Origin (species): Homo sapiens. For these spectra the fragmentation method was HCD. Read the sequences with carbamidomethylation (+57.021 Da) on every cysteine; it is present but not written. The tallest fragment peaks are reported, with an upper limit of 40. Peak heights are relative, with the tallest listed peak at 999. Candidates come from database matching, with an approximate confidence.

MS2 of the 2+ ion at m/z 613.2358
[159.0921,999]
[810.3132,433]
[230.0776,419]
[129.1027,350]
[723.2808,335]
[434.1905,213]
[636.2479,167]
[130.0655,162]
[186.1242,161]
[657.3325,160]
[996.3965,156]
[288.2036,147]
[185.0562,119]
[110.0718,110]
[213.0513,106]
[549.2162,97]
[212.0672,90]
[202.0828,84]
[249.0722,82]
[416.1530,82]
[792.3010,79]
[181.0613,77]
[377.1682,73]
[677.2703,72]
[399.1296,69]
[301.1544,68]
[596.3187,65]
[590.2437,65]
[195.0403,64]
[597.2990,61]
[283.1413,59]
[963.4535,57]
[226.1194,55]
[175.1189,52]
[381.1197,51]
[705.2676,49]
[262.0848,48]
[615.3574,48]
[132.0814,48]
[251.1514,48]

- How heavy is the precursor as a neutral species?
  The value is 1224.457 Da, the product of (m/z − 1.00728) and 2.

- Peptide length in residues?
  11 residues.

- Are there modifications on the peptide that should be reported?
  Negative.

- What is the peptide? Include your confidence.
  DNWSSSDGKDD (secure)

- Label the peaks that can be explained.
  immonium W = 159.0921, GK internal = 186.1242, a2 = 202.0828, b2-H2O = 212.0672, b2-NH3 = 213.0513, b2 = 230.0776, y2 = 249.0722, y3 = 377.1682, b3-NH3 = 399.1296, b3 = 416.1530, y4 = 434.1905, y5 = 549.2162, y6 = 636.2479, y7-H2O = 705.2676, y7 = 723.2808, y8-H2O = 792.3010, y8 = 810.3132, y9 = 996.3965

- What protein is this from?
  Nuclear pore complex protein Nup133 (NUP133, Q8WUM0), residues 1081 to 1091.